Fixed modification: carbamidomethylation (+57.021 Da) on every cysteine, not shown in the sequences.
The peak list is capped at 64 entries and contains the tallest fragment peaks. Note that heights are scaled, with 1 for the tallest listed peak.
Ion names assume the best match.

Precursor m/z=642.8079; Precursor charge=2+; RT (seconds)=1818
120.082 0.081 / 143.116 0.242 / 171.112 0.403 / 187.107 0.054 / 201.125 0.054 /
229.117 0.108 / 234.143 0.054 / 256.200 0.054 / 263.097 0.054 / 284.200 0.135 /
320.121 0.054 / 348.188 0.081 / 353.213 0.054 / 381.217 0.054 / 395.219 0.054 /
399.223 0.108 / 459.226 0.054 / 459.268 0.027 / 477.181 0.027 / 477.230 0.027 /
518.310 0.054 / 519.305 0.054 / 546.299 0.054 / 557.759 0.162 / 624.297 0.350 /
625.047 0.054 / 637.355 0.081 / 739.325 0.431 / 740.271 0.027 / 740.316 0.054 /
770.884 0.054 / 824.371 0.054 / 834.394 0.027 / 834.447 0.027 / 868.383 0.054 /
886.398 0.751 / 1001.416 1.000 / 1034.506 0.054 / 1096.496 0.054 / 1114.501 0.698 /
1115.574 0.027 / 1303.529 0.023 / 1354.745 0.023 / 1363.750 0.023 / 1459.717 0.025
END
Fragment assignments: y8 at 1001.42 | y7 at 886.40 | y9 at 1114.50 | y6 at 739.33 | b2 at 171.11 | y5 at 624.30 | a2 at 143.12 | y9^2 at 557.76 | b3 at 284.20 | internal-LD at 229.12 | b4 at 399.22 | Imm-F at 120.08 | y3 at 348.19 | internal-LD-CO at 201.13 | y2 at 234.14 | a3 at 256.20 | b4-H2O at 381.22 | y4-H2O at 459.23 | b5 at 546.30 | y7-H2O at 868.38 | y9-H2O at 1096.50 | y4 at 477.23
Peptide: GLLDFDFENSK
Conf.: 0.99
Formula: C58H85N13O20
Error: -1.7 ppm
Matched intensity: 84%
Bond coverage: 8 of 10
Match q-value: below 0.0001
Measured neutral mass: 1283.601 Da

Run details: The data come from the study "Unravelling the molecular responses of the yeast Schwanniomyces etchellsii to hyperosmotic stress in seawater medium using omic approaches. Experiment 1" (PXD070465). The sample: organism: Schwanniomyces etchellsii; strain: CECT 11406; material: yeast cells. Digest: trypsin. The measurements were made on TripleTOF 6600+.